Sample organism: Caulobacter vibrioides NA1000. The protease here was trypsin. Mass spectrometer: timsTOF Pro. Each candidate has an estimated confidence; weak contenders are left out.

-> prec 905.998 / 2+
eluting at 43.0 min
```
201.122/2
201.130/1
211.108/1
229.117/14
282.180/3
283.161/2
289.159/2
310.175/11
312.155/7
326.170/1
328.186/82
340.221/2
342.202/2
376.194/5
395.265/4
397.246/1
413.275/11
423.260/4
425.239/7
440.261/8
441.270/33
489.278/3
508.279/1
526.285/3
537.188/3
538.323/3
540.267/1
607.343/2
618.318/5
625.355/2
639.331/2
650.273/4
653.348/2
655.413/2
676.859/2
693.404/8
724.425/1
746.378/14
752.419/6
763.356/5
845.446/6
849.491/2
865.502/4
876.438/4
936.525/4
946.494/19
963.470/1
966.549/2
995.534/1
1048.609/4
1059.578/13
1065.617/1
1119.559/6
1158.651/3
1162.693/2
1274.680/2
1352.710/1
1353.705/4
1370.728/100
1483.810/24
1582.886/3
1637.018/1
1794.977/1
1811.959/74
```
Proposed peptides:
- EVVIPDVITVQELSNR [confident]
Monoisotopic mass: 1809.9836 Da | Share of listed intensity explained: 72% | Cleavages seen: 13 of 15 | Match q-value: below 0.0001 | From protein: Translation initiation factor IF-2 (infB, Q9AC25) | Residues: 425-440
Peak labels: a2 (201.12), b2-H2O (211.11), b2 (229.12), y2 (289.16), b3-H2O (310.18), int PDV (312.16), int IPD (326.17), b3 (328.19), y3 (376.19), a4 (413.28), b4-H2O (423.26), int VIPD (425.24), b4 (441.27), y4 (489.28), int PDVIT (526.29), b5 (538.32), y5 (618.32), a6 (625.36), b6 (653.35), y12-H2O^2+ (676.86), a7 (724.43), y6 (746.38), b7 (752.42), y7 (845.45), b8 (865.50), y8 (946.49), b9 (966.55), y9 (1059.58), b10 (1065.62), y10 (1158.65), y12-H2O (1352.71), y12-NH3 (1353.71), y12 (1370.73), y13 (1483.81), y14 (1582.89)